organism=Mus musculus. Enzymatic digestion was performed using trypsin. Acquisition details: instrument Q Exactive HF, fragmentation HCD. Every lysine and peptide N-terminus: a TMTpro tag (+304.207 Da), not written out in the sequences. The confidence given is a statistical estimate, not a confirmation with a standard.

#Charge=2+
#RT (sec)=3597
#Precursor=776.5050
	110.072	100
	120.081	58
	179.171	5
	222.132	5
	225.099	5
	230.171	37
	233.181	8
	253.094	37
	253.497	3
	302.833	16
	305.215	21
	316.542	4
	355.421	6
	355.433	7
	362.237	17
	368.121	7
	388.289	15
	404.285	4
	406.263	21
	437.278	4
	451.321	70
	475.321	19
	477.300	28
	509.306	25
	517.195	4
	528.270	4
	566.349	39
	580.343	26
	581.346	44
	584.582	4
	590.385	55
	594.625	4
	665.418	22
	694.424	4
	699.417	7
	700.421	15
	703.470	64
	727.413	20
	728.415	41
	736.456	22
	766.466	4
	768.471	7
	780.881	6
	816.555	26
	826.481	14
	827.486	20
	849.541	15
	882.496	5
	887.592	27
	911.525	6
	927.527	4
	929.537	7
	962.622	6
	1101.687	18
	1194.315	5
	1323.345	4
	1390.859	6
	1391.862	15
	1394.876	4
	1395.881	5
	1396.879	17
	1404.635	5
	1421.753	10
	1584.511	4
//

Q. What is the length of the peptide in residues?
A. Peptide length = 9 residues.

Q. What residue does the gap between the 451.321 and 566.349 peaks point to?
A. Delta = 115.028; match: aspartate (D) (residue mass 115.027).

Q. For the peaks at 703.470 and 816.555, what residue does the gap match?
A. Gap: 113.085 | Match: leucine or isoleucine (L/I) | Residue mass: 113.084

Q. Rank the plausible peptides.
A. TALLIAVDK
P(correct): 0.99

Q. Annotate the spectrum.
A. 451.32 [y1], 566.35 [y2], 665.42 [y3], 736.46 [y4], 849.54 [y5], 962.62 [y6], 406.26 [b1], 477.30 [b2], 590.39 [b3], 703.47 [b4], 816.56 [b5], 887.59 [b6], 1101.69 [b8], 305.22 [tag ion]

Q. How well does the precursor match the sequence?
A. The calculated m/z comes out at 776.5019, for an error of +4.0 ppm.

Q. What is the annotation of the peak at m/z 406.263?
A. For m/z 406.263, the assignment is b1: the first residue (T), charge 1+.